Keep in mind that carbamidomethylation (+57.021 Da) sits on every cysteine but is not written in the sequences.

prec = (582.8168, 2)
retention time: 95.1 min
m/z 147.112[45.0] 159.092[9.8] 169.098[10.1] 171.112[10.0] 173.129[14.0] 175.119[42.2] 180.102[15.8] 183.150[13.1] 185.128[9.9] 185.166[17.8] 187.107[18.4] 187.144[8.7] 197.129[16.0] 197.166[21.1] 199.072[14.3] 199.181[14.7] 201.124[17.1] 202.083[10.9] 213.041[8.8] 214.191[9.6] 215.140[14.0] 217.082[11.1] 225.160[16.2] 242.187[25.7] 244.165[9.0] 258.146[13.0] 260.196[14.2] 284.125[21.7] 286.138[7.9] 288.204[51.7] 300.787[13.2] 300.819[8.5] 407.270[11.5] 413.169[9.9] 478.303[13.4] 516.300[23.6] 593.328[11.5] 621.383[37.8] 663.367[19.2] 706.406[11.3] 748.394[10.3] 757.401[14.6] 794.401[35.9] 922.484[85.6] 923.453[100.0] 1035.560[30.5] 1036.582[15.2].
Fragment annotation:
| m/z | ion |
|---|---|
| 175.119 | y1 |
| 214.191 | a2 |
| 225.160 | b2-17 |
| 242.187 | b2 |
| 516.300 | y4 |
| 663.367 | y5 |
| 794.401 | y6 |
| 923.453 | y7 |
Peptide: LKEMFPLMR (confident, 99%)
Chemical formula: C53H89N13O12S2 | Precursor mass error: -0.4 ppm | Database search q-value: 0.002 | Protein match: Cytochrome P450 3A18 (Cyp3a18, Q64581) | Residues whose order the peaks leave open: L1-K2, P6-M8

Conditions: Sampled organism(s): Rattus norvegicus. Conditions of this sample: strain: Sprague-Dawley; material: liver; treatment: none (standard diet alone); dose: 0 mg/kg body weight; medium: standard diet; time: 12 weeks. The digesting enzyme was trypsin. Which instrument and fragmentation? Q Exactive and HCD.